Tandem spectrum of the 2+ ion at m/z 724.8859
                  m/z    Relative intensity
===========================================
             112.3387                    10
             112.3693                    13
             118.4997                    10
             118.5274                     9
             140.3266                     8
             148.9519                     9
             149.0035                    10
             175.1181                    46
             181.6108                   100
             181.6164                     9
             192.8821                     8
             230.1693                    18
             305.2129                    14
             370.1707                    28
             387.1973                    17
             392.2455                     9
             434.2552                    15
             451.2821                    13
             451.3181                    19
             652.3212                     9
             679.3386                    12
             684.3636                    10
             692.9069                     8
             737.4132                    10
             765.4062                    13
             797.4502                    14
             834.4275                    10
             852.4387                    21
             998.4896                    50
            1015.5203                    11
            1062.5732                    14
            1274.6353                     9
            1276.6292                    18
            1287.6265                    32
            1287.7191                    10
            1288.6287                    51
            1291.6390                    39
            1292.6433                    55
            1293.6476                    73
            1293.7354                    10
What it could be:
#1 [TMTpro]-EW[Dioxidation]LSPLPDR (prob. 0.90)
Elemental formula: C59[13C]7H102N14[15N]2O20
Calculated monoisotopic mass: 1447.7632 Da
Bond coverage: 6 of 8
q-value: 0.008
Source protein: Protein IWS1 homolog (IWS1, Q96ST2)
Location: 618-626
Protein's organism: Homo sapiens
Measured neutral mass: 1447.757 Da
Residues whose order the peaks leave open: P5-L6, P7-D8
Marked peaks: 175.1181 y1, 305.2129 tag ion, 370.1707 y3-NH3, 387.1973 y3, 434.2552 b1, 652.3212 b2, 684.3636 y6, 737.4132 a3, 765.4062 b3, 797.4502 y7, 834.4275 b4-H2O, 852.4387 b4, 998.4896 y8-NH3, 1015.5203 y8, 1062.5732 b6

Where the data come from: This sample is of Homo sapiens origin. Recorded for this sample: material: Merkel cell carcinoma cells. The protease here was trypsin. Spectra from Orbitrap Eclipse, fragmentation method HCD.